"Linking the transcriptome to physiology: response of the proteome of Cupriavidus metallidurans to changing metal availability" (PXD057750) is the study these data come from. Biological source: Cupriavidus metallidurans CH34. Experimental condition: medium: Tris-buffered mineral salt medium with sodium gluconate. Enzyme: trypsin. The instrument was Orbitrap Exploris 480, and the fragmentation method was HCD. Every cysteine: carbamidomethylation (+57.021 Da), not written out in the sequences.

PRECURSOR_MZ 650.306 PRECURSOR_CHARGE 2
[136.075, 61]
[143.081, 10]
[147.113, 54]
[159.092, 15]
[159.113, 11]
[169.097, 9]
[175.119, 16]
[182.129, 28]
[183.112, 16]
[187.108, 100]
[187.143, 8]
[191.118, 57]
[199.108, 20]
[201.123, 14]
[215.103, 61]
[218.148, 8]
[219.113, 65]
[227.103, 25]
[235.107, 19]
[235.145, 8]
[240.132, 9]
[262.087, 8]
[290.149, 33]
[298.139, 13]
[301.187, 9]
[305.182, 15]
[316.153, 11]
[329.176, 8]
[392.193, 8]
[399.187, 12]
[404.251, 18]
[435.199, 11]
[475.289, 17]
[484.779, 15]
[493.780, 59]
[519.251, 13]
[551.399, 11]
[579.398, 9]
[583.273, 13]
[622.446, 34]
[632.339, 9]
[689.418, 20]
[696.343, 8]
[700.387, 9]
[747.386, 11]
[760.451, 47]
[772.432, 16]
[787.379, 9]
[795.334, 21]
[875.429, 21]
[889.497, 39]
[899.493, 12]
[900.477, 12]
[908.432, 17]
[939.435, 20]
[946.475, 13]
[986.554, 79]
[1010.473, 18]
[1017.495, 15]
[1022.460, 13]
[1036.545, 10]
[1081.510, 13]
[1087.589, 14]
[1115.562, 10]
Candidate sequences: {"AFAAGADISM[Oxidation]MAK": "weak", "AFAAGADISMM[Oxidation]AK": "weak"}
The site of the modification is ambiguous.
From protein: enoyl-CoA hydratase (paaF, Q1LIJ2); Location: 60-72; Protein's organism: Cupriavidus metallidurans; Observed mass: 1298.597 Da
Annotated peaks (top candidate):
y1	147.113
y2	218.148
y6	696.343
y9	939.435
y10	1010.473
y11	1081.510
b2	219.113
b3	290.149
y2-NH3	201.123
y6-CH4SO	632.339
y9-CH4SO	875.429
a2	191.118
DIS-H2O internal	298.139
DIS internal	316.153